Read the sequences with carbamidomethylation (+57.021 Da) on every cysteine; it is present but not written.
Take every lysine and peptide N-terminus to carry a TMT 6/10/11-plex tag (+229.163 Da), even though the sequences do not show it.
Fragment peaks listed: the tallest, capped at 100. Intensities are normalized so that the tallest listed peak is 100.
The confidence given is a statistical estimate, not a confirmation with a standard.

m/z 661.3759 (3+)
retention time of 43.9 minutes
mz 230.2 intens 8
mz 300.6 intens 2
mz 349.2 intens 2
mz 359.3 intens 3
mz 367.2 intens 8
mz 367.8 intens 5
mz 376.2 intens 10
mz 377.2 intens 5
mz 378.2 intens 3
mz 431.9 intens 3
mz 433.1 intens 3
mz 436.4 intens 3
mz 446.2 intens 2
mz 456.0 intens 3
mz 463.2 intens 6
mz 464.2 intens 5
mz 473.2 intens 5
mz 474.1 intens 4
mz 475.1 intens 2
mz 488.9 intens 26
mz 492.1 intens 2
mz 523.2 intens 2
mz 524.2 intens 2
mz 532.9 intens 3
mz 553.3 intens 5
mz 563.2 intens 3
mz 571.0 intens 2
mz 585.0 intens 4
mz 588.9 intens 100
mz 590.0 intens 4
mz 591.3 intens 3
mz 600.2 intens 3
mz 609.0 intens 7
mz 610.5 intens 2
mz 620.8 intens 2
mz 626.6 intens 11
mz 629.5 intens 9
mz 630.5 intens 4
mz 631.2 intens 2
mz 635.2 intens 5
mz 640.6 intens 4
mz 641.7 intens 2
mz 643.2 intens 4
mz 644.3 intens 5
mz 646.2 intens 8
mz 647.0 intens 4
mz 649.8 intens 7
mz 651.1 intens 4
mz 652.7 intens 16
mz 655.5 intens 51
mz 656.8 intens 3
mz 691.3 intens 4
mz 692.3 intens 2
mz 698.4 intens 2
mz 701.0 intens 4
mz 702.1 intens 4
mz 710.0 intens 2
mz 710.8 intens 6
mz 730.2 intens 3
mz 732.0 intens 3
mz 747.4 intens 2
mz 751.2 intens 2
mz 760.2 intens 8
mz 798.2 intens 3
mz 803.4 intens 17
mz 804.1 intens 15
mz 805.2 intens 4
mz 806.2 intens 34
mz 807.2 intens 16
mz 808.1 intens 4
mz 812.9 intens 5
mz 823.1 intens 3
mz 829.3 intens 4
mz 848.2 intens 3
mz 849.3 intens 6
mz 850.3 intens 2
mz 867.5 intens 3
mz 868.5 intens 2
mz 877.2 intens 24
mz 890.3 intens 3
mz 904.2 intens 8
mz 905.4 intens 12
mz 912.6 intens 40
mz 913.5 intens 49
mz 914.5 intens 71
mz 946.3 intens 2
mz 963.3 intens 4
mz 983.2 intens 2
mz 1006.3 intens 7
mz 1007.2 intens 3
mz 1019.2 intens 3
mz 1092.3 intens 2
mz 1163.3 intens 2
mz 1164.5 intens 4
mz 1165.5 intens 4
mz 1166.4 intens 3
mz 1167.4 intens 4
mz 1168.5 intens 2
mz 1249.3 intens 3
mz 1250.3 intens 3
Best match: FSVQDAENEKK (almost certain)
Modified residues: only the fixed ones
Explained intensity: 43%
Neutral mass: 1981.106 Da
Fragment annotation: y(2) 2+ 367.2, y(1) 376.2, b(2)-H2O 446.2, y(4) 2+ 488.9, y(5) 2+ 553.3, b(3) 563.2, y(6) 2+ 588.9, y(7) 2+ 646.2, precursor-H2O 3+ 655.5, b(4) 691.3, b(4) isotope 692.3, y(9) 2+ 760.2, y(10) 2+ 803.4, b(10) 2+ 804.1, b(5) 806.2, b(5) isotope 807.2, b(6) 877.2, b(7) 1006.3, b(7) isotope 1007.2, b(9) 1249.3

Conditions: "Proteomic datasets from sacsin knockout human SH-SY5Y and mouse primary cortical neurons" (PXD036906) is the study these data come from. The sample was prepared from Mus musculus. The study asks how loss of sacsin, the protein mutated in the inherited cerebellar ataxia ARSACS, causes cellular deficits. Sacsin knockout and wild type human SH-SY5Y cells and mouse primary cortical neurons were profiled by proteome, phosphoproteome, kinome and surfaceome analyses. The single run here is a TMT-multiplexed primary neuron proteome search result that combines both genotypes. Proteolysis: trypsin. Precursors were fragmented using CID. Expect fragment mass errors of up to 0.5 m/z.